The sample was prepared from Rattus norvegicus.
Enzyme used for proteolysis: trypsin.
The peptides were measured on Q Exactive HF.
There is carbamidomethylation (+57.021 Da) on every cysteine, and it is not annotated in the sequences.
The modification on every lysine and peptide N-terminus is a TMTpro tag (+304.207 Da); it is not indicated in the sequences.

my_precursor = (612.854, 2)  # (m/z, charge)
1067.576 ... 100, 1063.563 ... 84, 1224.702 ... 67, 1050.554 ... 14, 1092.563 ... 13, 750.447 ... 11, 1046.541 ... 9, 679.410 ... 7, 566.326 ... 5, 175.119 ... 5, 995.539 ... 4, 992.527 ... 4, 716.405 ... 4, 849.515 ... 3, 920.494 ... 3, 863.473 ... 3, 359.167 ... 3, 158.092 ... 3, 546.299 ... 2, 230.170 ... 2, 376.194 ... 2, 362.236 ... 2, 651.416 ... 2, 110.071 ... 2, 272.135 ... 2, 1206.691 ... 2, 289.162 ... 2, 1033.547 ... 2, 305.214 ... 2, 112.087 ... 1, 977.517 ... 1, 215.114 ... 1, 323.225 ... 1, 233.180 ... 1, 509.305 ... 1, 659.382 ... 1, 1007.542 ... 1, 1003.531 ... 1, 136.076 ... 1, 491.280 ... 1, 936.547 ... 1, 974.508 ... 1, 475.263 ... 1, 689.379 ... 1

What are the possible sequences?
- GFGIAVSGGR, firm, 99%

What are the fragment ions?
{"imm R-NH3": 112.087, "y1-NH3": 158.092, "y1": 175.119, "y2-NH3": 215.114, "y3-NH3": 272.135, "y3": 289.162, "whole tag": 305.214, "y4-NH3": 359.167, "b1": 362.236, "y4": 376.194, "y5": 475.263, "b2": 509.305, "y6": 546.299, "b3": 566.326, "a4": 651.416, "y7": 659.382, "b4": 679.410, "y8": 716.405, "b5": 750.447, "b6": 849.515, "y9": 863.473, "b7": 936.547, "precursor": 1224.702}